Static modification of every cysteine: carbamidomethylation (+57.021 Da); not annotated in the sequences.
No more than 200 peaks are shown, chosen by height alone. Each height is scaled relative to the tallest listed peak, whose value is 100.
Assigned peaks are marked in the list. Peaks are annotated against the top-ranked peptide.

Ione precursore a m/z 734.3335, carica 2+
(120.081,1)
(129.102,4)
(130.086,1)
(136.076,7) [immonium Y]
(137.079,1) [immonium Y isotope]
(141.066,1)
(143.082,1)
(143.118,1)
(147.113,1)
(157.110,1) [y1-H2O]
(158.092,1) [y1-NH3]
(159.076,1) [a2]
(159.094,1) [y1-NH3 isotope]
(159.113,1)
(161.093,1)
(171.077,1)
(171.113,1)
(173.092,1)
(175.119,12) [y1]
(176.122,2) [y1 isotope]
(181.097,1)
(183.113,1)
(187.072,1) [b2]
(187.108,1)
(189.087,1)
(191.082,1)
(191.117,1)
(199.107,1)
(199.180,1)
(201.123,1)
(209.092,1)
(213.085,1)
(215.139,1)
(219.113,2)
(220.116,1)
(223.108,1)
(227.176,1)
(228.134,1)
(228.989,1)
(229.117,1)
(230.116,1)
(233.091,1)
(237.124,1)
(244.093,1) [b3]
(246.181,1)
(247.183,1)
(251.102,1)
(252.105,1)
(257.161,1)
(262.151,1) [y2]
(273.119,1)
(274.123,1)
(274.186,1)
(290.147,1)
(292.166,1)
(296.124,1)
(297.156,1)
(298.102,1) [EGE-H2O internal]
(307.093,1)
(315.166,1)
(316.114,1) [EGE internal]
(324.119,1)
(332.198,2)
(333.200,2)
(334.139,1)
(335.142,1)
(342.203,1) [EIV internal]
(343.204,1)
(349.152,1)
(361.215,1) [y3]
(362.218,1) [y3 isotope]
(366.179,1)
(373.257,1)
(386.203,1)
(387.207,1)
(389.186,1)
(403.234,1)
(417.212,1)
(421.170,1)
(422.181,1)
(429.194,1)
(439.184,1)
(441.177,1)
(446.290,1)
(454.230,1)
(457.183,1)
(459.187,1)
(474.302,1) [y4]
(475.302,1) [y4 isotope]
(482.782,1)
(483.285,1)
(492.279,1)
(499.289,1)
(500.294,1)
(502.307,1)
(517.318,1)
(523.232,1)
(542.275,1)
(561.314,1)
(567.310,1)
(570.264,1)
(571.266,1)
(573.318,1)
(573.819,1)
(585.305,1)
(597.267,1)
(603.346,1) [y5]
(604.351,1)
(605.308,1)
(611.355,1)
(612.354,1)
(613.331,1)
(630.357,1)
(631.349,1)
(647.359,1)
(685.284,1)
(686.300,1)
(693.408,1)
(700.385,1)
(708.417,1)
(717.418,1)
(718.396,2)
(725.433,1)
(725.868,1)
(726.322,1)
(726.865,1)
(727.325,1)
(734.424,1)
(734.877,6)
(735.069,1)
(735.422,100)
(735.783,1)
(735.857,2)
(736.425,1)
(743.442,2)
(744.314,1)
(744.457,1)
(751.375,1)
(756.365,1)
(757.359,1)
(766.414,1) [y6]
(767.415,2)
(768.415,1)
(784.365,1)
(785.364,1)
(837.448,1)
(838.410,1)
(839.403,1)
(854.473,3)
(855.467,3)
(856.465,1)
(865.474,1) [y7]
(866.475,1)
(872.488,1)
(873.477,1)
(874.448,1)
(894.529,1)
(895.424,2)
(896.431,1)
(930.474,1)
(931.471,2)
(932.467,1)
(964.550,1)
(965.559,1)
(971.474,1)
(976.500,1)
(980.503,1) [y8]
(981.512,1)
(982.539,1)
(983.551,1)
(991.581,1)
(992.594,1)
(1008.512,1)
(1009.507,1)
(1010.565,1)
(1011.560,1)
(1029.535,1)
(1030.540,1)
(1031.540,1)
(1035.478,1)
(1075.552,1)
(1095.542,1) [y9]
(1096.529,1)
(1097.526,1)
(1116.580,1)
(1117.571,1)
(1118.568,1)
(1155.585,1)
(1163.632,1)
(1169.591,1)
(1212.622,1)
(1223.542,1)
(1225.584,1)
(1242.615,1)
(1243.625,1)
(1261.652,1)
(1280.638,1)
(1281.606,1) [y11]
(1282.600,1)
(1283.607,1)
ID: GEGEDDVYEIVSR
Assignment confidence: near certain
Mods: none | Chemical formula: C61H94N16O26 | Theoretical neutral mass: 1466.6525 Da | Matched intensity: 13% | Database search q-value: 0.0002 | Observed mass: 1466.652 Da

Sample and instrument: Experimental condition: organism: Metallosphaera javensis; material: whole cells; treatment: none (host monoculture). Proteins were proteolysed with trypsin. The instrument in this experiment was Orbitrap Exploris 480; ions were fragmented by HCD.